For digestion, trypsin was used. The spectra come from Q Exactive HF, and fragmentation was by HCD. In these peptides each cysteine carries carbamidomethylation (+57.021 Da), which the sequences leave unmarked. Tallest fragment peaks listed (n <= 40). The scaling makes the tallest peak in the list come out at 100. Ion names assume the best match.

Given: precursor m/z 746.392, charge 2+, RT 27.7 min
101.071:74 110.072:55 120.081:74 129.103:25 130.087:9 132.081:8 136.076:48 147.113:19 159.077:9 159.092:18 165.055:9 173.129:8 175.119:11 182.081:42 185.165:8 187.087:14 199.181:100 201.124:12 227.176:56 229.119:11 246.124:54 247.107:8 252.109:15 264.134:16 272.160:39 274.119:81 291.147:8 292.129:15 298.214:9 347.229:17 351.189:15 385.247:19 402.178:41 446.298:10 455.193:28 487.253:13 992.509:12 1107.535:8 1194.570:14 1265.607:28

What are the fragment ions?
mz,ion
147.11,y_1
347.23,y_3
446.30,y_4
992.51,y_9
1107.54,y_10
1194.57,y_11
1265.61,y_12
227.18,b_2
298.21,b_3
385.25,b_4
129.10,y_1-H2O
130.09,y_1-NH3
199.18,a_2
272.16,IAS internal

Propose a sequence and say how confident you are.
* IIASDGSECIVSIK (confident)

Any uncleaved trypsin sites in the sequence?
The peptide contains none.